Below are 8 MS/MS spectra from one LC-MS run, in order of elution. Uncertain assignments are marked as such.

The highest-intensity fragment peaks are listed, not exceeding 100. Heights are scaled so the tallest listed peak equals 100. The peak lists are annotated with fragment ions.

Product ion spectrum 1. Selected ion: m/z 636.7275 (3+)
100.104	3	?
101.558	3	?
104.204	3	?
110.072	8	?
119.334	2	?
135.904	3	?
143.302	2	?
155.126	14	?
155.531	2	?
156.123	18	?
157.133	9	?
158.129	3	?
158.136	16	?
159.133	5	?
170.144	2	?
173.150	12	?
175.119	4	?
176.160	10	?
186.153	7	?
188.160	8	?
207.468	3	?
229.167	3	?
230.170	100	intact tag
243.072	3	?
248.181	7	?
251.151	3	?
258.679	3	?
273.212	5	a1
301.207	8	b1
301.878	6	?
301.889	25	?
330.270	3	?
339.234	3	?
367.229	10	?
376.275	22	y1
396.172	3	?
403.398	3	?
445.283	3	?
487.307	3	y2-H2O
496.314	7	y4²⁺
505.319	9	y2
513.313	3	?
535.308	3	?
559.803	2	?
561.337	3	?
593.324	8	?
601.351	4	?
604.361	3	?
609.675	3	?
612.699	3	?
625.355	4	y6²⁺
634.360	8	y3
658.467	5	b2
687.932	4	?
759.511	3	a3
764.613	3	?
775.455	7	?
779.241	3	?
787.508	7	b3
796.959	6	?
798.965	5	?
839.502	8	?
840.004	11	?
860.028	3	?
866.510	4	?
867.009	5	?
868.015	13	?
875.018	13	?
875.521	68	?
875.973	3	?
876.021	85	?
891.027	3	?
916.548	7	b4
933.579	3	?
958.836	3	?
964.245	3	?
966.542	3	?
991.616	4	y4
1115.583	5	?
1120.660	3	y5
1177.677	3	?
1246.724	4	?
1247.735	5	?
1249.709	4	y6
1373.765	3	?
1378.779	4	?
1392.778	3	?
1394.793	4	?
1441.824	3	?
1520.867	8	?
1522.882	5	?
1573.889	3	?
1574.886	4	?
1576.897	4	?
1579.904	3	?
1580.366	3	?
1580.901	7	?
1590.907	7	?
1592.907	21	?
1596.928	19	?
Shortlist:
* [+229.1629]-AK[+229.1629]EEK[+229.1629]EEK[+229.1629] at M+1 [probable, 90%]
Monoisotopic mass: 1906.1547 Da
Explained intensity: 24%
Species: Mus musculus
Neutral mass: 1907.161 Da (M+1 peak)
Residues the ladder does not order: none

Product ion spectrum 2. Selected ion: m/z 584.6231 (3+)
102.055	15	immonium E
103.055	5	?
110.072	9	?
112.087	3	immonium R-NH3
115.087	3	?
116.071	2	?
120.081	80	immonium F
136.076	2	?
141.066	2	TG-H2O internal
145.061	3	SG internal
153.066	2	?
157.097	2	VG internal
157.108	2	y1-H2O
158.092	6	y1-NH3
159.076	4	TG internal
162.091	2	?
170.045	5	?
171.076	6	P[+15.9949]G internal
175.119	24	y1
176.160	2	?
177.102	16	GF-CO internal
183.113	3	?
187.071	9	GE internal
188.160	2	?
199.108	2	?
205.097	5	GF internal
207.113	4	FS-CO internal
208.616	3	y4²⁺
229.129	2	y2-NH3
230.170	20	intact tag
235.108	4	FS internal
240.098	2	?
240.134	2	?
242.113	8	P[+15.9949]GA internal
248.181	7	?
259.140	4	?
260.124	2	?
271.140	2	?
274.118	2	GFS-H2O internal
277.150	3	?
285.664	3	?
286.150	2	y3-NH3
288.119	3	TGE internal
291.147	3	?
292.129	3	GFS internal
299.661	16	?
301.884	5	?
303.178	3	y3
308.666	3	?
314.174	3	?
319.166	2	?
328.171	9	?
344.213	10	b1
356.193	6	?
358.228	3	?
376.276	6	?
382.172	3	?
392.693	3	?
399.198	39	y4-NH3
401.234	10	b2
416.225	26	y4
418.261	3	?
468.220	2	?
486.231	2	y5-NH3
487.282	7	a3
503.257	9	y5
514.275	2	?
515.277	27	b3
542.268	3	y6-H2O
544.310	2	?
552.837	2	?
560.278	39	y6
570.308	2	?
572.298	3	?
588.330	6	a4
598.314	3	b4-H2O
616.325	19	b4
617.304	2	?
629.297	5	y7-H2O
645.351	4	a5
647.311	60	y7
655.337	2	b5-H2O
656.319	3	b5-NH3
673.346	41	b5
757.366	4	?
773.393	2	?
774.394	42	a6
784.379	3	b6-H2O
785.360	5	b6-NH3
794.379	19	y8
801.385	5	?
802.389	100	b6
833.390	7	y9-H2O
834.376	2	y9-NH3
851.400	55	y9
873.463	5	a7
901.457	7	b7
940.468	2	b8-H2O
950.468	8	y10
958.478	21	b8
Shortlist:
* [+229.1629]-NGNTGEVGFSGSP[+15.9949]GAR [favoured, 75%]
Neutral mass: 1750.847 Da

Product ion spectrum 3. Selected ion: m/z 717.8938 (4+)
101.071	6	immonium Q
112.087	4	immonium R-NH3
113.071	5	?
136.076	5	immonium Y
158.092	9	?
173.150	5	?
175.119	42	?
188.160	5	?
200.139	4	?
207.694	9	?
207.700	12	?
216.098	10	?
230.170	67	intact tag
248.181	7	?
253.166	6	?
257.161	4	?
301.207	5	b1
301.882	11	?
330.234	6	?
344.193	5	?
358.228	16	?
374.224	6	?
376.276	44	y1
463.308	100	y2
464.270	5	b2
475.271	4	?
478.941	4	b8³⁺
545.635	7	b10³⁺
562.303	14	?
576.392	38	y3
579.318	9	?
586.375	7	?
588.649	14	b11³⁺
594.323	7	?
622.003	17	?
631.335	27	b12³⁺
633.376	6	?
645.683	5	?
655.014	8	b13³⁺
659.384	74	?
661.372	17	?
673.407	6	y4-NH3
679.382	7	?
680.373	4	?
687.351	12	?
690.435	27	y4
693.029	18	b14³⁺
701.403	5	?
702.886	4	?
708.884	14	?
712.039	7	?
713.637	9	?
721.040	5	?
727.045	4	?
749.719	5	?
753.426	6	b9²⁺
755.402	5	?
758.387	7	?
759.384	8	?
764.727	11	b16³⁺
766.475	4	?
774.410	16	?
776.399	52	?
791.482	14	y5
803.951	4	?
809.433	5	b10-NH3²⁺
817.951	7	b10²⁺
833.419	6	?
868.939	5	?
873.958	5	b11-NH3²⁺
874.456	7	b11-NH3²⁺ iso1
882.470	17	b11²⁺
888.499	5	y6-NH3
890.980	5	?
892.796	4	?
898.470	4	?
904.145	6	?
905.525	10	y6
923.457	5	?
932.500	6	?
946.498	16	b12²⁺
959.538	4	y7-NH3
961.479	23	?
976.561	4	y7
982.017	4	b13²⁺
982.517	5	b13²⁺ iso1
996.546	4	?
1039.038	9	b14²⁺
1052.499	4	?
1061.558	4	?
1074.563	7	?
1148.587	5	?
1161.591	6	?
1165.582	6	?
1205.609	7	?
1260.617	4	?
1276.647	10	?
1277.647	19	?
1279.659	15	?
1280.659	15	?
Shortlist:
* [+229.1629]-AYK[+229.1629]RQAEEAEEQANTNLSK[+229.1629] at M+1 [secure, 99%]
Monoisotopic mass: 2866.5393 Da
Explained intensity: 44%
Neutral mass: 2867.546 Da (M+1 peak)
Residues the ladder does not order: K3-E8

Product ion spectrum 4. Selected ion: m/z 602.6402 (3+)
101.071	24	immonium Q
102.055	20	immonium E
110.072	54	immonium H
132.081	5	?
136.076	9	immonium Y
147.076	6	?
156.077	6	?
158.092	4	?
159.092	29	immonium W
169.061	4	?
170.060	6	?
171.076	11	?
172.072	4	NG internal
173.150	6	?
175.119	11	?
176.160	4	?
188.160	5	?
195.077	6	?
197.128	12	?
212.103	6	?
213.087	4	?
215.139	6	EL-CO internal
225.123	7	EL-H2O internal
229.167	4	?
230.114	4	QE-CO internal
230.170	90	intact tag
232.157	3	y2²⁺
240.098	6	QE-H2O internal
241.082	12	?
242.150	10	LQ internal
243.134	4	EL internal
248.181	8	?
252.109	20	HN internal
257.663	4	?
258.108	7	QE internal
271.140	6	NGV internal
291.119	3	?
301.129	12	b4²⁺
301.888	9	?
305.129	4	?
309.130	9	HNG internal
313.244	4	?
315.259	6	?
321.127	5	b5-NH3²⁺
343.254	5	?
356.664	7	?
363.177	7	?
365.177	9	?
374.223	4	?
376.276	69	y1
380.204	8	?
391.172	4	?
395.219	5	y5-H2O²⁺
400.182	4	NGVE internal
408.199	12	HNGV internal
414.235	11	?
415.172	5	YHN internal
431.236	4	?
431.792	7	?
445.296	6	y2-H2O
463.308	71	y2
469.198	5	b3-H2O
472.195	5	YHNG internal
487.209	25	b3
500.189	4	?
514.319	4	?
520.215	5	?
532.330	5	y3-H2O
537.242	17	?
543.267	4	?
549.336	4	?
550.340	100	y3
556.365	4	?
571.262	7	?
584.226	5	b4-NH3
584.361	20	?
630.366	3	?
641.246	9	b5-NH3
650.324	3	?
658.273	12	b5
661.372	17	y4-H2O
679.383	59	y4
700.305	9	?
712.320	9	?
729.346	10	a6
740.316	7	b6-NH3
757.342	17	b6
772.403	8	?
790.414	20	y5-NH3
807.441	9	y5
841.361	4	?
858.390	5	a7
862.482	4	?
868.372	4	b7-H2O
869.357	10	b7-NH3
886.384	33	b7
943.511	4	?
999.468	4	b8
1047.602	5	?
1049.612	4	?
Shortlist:
* WYHNGVELQESSK[+229.1629] [secure, 99%]
Monoisotopic mass: 1804.8947 Da
Explained intensity: 72%
Species: Mus musculus
Neutral mass: 1804.899 Da
Residues the ladder does not order: W1-H3

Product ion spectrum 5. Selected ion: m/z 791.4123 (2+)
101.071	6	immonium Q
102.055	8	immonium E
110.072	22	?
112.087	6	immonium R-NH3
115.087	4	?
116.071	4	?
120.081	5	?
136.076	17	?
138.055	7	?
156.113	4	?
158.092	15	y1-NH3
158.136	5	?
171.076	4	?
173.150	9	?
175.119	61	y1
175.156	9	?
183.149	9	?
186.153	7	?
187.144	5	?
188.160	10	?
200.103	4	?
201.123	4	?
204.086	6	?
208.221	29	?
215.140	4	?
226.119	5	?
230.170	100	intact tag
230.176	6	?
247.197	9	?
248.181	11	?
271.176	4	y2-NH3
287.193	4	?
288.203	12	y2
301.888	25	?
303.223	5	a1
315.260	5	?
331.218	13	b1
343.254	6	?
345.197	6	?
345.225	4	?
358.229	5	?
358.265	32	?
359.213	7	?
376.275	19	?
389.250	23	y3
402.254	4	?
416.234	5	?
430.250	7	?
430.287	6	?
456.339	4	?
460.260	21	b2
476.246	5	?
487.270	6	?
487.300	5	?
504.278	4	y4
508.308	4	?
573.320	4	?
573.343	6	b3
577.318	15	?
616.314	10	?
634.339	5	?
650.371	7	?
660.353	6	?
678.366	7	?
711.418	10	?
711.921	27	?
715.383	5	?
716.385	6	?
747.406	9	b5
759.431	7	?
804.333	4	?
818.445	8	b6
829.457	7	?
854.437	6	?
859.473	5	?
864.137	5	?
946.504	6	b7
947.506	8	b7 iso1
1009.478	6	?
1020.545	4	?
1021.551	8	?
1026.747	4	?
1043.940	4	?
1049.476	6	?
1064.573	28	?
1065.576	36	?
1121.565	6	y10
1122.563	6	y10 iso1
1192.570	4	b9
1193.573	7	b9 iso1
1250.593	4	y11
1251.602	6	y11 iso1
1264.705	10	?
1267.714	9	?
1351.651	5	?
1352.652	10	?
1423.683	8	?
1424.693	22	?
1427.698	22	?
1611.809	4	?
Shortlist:
* [+229.1629]-TEISSAQMDTIR at M+1 [secure, 99%]
Monoisotopic mass: 1579.8079 Da
Explained intensity: 34%
Species: Mus musculus
Neutral mass: 1580.810 Da (M+1 peak)
Residues the ladder does not order: none

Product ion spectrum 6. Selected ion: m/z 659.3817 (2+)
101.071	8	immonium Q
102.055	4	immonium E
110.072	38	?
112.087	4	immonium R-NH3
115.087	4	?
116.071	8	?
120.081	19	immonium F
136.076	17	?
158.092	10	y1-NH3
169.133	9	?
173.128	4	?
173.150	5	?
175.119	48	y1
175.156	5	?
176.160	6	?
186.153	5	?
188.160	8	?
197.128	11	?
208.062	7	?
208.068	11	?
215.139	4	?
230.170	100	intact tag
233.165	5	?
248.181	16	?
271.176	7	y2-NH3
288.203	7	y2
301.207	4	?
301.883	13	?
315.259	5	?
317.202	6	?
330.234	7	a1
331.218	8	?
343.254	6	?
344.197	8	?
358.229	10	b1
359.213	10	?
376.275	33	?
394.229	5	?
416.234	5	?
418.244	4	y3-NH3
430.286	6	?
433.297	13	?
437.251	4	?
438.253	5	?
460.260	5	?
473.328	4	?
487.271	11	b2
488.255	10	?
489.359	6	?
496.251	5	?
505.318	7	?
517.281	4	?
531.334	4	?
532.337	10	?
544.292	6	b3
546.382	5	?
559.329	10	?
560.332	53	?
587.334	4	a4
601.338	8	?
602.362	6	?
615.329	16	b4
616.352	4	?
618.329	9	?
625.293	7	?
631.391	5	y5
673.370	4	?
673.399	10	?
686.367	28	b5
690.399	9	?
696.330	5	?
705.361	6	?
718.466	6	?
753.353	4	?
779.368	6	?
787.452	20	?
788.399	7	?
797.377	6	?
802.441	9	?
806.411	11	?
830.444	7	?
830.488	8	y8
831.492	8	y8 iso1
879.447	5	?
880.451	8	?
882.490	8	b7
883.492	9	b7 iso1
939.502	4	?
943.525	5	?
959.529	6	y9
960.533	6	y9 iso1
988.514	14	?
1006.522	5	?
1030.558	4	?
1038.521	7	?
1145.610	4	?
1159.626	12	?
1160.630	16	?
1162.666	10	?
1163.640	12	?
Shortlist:
* [+229.1629]-QEGAAPVFIR at M+1 [secure, 99%]
Monoisotopic mass: 1315.7451 Da
Explained intensity: 34%
Species: Mus musculus
Neutral mass: 1316.749 Da (M+1 peak)
Residues the ladder does not order: P6-V7

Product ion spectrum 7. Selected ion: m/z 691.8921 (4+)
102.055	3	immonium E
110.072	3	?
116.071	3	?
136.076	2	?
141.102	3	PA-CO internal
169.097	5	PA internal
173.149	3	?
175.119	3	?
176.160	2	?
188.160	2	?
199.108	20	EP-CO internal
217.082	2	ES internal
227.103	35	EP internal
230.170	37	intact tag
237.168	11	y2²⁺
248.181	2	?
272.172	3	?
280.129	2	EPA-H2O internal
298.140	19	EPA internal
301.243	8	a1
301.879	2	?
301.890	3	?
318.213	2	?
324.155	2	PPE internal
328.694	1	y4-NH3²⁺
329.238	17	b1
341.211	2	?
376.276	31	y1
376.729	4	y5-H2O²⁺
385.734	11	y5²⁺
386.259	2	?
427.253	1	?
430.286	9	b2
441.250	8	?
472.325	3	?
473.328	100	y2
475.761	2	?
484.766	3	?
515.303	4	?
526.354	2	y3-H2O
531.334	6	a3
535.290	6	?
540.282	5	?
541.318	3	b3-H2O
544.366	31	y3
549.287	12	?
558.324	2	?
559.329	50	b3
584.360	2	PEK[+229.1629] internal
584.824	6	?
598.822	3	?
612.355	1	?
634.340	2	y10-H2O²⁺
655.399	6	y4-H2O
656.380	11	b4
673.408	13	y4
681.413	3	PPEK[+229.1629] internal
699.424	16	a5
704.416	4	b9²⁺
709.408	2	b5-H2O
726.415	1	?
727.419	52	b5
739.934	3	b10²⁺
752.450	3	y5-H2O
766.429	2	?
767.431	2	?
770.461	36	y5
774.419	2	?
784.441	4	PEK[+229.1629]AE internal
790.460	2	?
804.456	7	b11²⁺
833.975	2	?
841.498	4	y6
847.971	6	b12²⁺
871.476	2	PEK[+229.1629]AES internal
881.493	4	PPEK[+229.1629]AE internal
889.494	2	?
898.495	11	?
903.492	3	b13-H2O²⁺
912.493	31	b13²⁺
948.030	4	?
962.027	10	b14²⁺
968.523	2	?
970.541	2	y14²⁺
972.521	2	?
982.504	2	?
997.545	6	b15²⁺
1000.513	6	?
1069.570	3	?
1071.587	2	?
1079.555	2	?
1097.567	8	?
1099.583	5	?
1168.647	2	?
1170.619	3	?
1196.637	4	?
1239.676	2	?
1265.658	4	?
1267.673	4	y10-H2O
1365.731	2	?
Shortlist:
* [+229.1629]-VTEPAPPEK[+229.1629]AESEVAPEAPK[+229.1629] at M+1 [secure, 99%]
Monoisotopic mass: 2762.5311 Da
Explained intensity: 80%
Species: Mus musculus
Neutral mass: 2763.539 Da (M+1 peak)
Residues the ladder does not order: P7-K9

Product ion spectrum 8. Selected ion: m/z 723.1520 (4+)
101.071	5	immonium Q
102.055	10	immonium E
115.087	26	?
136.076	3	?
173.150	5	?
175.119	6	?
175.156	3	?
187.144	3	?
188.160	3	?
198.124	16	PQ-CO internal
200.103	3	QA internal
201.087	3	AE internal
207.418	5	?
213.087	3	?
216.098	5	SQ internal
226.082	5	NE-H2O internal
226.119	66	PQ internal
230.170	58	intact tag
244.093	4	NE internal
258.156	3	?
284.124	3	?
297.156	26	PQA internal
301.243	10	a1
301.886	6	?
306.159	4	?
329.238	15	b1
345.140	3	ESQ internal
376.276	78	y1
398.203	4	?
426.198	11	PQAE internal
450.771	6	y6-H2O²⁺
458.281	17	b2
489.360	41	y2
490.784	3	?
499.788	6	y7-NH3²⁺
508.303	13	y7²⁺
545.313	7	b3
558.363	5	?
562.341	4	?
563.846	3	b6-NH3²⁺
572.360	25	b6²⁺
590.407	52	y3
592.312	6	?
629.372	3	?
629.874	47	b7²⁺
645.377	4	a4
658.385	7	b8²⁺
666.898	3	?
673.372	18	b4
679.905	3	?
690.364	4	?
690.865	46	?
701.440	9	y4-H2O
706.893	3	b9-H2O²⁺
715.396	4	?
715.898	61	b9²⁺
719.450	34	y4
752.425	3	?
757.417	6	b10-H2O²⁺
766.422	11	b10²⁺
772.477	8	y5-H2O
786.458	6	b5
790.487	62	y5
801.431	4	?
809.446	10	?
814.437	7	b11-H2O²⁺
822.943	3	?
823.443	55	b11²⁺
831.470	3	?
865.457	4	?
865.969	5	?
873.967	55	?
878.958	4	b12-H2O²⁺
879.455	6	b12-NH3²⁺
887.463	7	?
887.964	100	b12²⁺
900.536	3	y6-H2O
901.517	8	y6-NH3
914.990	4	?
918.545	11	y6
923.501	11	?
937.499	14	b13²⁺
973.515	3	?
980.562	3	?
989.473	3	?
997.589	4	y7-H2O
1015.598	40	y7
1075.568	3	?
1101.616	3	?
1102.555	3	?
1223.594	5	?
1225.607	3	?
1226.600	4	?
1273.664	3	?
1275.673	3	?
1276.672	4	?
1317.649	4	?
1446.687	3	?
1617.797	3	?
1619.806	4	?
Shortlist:
* [+229.1629]-VESQLK[+229.1629]DGDTNEVPQAETLK[+229.1629] at M+1 [secure, 99%]
Monoisotopic mass: 2887.5747 Da
Explained intensity: 76%
Species: Mus musculus
Neutral mass: 2888.579 Da (M+1 peak)
Residues the ladder does not order: none

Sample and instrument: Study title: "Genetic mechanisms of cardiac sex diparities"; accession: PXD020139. The analysed material came from Mus musculus. The study examines sex differences in mouse heart proteomes across the genetically diverse Collaborative Cross founder strains, in four core genotypes mice separating hormonal from chromosomal effects, and in embryonic day 9.5 hearts. Adult hearts were quantified with TMT 10-plex sets mixing sexes and strains or genotypes; embryonic hearts were analysed label-free. Sample details: material: heart; mixed conditions: sexes and strains or genotypes in one TMT set; fraction: 3. Digestion protease: trypsin. Which instrument and fragmentation? Q Exactive HF and HCD.